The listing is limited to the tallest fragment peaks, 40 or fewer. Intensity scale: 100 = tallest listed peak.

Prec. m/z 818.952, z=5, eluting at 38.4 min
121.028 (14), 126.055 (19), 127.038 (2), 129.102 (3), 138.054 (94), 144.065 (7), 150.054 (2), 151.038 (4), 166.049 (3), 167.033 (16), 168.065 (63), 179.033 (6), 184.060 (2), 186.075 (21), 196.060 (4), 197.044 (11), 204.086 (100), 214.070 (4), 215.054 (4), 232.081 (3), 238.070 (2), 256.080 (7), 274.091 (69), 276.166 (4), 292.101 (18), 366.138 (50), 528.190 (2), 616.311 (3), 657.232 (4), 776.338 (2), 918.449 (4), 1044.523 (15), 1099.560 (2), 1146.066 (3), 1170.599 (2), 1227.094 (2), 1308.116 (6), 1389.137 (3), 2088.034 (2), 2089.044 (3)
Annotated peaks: 276.166: y2 +TR, 616.311: b5, 776.338: b6 +C[Carbamidomethyl], 1099.560: b9 +PLL, 1170.599: b10 +A, 138.054: HexNAc fragment, 144.065: HexNAc fragment, 168.065: HexNAc-2H2O, 186.075: HexNAc-H2O, 204.086: HexNAc, 274.091: NeuAc-H2O, 292.101: NeuAc, 366.138: HexHexNAc, 528.190: Hex2HexNAc, 657.232: HexHexNAcNeuAc, 1044.523: Y1²⁺, 1146.066: Y2²⁺, 1227.094: Y3²⁺, 1308.116: Y4²⁺, 1389.137: Y5²⁺, 2088.034: Y1, 2089.044: Y1 iso1
Putative peptide: KVC[Carbamidomethyl]LDC[Carbamidomethyl]PLLAPLN[Glycan:HexNAc4Hex5NeuAc2]DTR isolated at M+1 0.90
Chemical formula: C164H273N29O86S2
Monoisotopic mass: 4088.7322 Da
Intensity explained: 81%
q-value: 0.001
Organism: Equus caballus
Stretches of unproven order: K1-D5, P7-L9, P11-D14, T15-R16

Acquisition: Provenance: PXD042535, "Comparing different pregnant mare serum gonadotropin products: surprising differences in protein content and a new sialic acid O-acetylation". Species: Equus caballus. Conditions of this sample: material: pregnant mare serum gonadotropin product; product: company A. The protease here was trypsin. Run on Q Exactive.